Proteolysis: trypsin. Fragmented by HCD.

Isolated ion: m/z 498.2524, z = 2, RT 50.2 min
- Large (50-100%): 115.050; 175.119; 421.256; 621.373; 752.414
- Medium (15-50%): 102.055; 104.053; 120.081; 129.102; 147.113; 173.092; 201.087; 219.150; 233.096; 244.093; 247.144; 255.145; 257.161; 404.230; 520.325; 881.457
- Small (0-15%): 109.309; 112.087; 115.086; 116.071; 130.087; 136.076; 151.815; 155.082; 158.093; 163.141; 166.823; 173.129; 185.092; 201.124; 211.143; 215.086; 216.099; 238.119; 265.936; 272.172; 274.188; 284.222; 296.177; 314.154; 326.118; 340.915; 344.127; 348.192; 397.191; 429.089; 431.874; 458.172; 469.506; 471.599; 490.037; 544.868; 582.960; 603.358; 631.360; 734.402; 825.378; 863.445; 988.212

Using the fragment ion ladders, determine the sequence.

Precursor at m/z 498.2524 and 2+, hence neutral mass 994.490 Da.

The y series is read from the C-terminus and starts from water plus a proton (19.018):
y1 175.119: +156.101 = R
y2 274.188: +99.069 = V
y3 421.256: +147.068 = F
y4 520.325: +99.069 = V
y5 621.373: +101.048 = T
y6 752.414: +131.041 = M
y7 881.457: +129.043 = E
End of the y ladder to MH+: 114.04 = a mass that would fit N, or G + G

b fragments, read from the N-terminus, starting with one proton (1.007):
b 115.050: +114.043 = a mass that would fit N, or G + G
b 244.093: +129.043 = E

These singly charged ions give only part of the sequence: <114.043>EMTVFVR.

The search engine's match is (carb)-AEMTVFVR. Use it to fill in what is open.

- (carb)-A: calculated 114.043, observed 114.043
Its calculated mass is 994.491 Da, and the precursor gives 994.490.

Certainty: 99%
Peak annotations: 621.373 is y(5); 175.119 is y(1); 752.414 is y(6); 115.050 is b(1); 421.256 is y(3); 520.325 is y(4); 102.055 is imm E; 104.053 is imm M; 120.081 is imm F; 404.230 is y(3)-NH3; 244.093 is b(2); 881.457 is y(7); 233.096 is int(MT); 257.161 is y(2)-NH3; 219.150 is int(VF-CO); 247.144 is int(VF); 734.402 is y(6)-H2O; 201.124 is int(TV); 158.093 is y(1)-NH3; 274.188 is y(2); 863.445 is y(7)-H2O; 215.086 is int(MT-H2O); 173.129 is int(TV-CO); 348.192 is int(TVF); 603.358 is y(5)-H2O; 458.172 is b(4)-H2O; 216.099 is a(2); 112.087 is imm R-NH3